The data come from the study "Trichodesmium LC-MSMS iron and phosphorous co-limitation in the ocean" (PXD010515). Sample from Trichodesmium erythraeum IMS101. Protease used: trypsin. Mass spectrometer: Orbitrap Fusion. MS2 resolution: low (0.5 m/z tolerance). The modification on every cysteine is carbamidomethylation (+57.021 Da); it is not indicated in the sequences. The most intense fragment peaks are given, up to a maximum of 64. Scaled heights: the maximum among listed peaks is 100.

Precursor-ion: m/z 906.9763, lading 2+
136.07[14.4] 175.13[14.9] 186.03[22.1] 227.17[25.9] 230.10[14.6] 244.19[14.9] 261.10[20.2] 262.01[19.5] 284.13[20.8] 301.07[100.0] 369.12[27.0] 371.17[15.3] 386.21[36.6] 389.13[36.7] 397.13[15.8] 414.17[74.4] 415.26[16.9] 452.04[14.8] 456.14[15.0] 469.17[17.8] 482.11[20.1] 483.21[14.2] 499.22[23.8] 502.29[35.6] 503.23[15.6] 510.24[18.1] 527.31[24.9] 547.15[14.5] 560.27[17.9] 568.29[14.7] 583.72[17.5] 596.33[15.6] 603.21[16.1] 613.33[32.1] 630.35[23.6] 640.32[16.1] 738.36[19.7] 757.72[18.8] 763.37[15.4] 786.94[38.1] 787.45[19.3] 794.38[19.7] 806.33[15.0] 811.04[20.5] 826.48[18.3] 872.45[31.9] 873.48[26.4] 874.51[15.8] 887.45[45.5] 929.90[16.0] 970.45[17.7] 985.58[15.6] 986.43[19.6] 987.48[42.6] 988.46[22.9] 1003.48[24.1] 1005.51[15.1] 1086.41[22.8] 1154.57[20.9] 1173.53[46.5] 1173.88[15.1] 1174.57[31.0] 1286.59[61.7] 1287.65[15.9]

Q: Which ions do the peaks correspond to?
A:
m/z 261.10: y2 +NK
m/z 389.13: y4 +GA
m/z 502.29: y5 +L
m/z 630.35: y6 +Q
m/z 872.45: y8 +NQ
m/z 987.48: y9 +D
m/z 1086.41: y10 +V
m/z 1173.53: y11 +S
m/z 1286.59: y12 +L
m/z 186.03: b2 +AN
m/z 301.07: b3 +D
m/z 414.17: b4 +I
m/z 527.31: b5 +I
m/z 640.32: b6 +L
m/z 826.48: b8 +SV
m/z 371.17: y4-H2O
m/z 613.33: y6-NH3
m/z 970.45: y9-NH3
m/z 284.13: b3-NH3
m/z 397.13: b4-NH3
m/z 510.24: b5-NH3
m/z 386.21: a4
m/z 499.22: a5
m/z 415.26: b4 13C
m/z 503.23: y5 13C
m/z 988.46: y9 13C
m/z 1287.65: y12 13C

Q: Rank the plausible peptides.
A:
#1 ANDIILSVDNQQLGANK	99%

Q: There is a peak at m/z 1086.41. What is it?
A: m/z 1086.41: y10, the last 10 residues (VDNQQLGANK), charge 1+.

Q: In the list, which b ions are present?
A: b2, b3, b4, b5, b6 and b8.